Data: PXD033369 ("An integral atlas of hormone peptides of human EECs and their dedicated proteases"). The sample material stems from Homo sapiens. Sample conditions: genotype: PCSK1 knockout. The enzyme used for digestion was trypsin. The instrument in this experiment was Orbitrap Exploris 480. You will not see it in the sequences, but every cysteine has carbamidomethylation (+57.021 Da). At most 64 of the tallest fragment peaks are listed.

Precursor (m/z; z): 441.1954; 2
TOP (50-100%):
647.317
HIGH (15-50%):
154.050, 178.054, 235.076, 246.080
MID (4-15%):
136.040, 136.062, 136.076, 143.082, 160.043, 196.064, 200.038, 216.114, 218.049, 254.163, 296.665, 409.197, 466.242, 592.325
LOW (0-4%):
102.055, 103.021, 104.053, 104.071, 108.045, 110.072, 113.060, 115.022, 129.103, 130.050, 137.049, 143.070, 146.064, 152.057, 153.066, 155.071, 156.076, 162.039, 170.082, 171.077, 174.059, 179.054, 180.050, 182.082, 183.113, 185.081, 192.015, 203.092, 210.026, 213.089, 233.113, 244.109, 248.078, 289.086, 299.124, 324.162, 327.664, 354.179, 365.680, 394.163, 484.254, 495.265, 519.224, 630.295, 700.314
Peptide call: SM[Oxidation]PRPDY (favoured, 65%)
Measured neutral mass: 880.376 Da
Identified fragments:
y1 182.082
y3 394.163
y5 647.317
y5^2+ 324.162
b2 235.076
b6 700.314
y5-NH3 630.295
b2-CH4SO 171.077
p-CH4SO^2+ 409.197
int(PRPD) 466.242
immonium M 104.053
immonium Y 136.076